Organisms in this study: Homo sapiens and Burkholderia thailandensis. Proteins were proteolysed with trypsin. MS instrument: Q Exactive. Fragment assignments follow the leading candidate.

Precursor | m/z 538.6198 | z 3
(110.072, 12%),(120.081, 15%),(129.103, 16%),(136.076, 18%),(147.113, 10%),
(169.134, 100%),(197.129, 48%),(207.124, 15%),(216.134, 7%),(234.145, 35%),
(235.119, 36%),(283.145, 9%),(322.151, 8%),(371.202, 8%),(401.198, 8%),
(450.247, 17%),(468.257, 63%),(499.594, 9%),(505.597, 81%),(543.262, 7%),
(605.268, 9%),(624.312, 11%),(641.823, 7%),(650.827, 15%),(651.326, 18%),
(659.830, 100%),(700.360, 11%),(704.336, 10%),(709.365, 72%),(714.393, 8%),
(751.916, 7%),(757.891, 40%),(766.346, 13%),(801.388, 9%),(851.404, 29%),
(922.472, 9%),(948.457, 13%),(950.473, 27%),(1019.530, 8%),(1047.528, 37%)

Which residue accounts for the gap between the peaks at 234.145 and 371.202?
The match is histidine (H): gap 137.057, residue mass 137.059.

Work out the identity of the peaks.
[(147.11, "y1 +K"), (234.15, "y2 +S"), (371.20, "y3 +H"), (468.26, "y4 +P"), (714.39, "y6 +FV"), (624.31, "y10 2+"), (659.83, "y11 2+ +A"), (709.37, "y12 2+ +V"), (757.89, "y13 2+ +P"), (505.60, "y13 3+"), (197.13, "b2 +VP"), (1047.53, "b9"), (129.10, "y1-H2O"), (216.13, "y2-H2O"), (450.25, "y4-H2O"), (650.83, "y11-H2O 2+"), (700.36, "y12-H2O 2+"), (169.13, "a2"), (1019.53, "a9"), (207.12, "int(PH-CO)"), (235.12, "int(PH)"), (322.15, "int(PHS)"), (110.07, "H immonium"), (120.08, "F immonium"), (651.33, "y11-H2O 2+ M+1")]

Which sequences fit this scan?
VPVAFRDDFVPHSK (99%)